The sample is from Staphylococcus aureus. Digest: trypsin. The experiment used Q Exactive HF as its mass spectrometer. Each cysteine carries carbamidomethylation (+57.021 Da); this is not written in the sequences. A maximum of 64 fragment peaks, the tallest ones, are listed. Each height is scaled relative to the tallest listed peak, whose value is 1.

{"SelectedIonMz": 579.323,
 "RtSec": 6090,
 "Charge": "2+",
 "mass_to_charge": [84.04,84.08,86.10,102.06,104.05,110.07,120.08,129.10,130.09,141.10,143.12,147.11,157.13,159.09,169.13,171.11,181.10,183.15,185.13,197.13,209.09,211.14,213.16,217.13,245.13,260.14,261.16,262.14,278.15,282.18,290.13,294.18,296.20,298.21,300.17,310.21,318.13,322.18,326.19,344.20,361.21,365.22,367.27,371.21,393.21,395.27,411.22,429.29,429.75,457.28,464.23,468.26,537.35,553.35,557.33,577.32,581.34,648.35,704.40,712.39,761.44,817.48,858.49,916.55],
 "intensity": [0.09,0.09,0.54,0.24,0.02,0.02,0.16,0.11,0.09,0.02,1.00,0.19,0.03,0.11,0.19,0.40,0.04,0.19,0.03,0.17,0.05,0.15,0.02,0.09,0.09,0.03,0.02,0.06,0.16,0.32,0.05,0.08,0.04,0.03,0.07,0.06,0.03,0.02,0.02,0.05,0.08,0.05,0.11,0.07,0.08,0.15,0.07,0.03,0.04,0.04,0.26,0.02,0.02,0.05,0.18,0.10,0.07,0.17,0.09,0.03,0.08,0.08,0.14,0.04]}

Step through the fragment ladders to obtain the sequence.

Precursor neutral mass is 1156.631 Da (m/z 579.323, charge state 2+).

The y-ion series, read from the C-terminus, with a start of 19.018 (water plus a proton):
y1 147.11: +128.09 = K
y2 278.15: +131.04 = M
y3 464.23: +186.08 = W
y4 577.32: +113.09 = L/I
y5 648.35: +71.03 = A
y6 761.44: +113.09 = L/I
y7 858.49: +97.05 = P
The last y ion falls 299.15 short of MH+, which corresponds to perhaps L/I + W (order unknown)

From these steps alone: [299.15]PLALWMK. Mass does not tell L from I, so L stands for either.

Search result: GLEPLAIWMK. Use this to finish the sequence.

299.15: GLE, 299.148 by calculation
Its calculated mass is 1156.631 Da, and the precursor gives 1156.631.

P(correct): 99%
Peak identities: 84.04 [imm. E-H2O] | 84.08 [imm. K-NH3] | 86.10 [imm. L/I] | 102.06 [imm. E] | 104.05 [imm. M] | 129.10 [y1-H2O] | 130.09 [y1-NH3] | 143.12 [a2] | 147.11 [y1] | 157.13 [int LA-CO] | 159.09 [imm. W] | 171.11 [b2] | 183.15 [int PL-CO] | 185.13 [int LA] | 211.14 [int PL] | 260.14 [y2-H2O] | 278.15 [y2] | 282.18 [int PLA] | 290.13 [int WM-CO] | 298.21 [int LAI] | 300.17 [int IW] | 318.13 [int WM] | 371.21 [int AIW] | 395.27 [int PLAI] | 411.22 [int EPLA] | 429.75 [y7^2+] | 464.23 [y3] | 577.32 [y4] | 581.34 [int PLAIW] | 648.35 [y5] | 712.39 [int PLAIWM] | 761.44 [y6] | 858.49 [y7]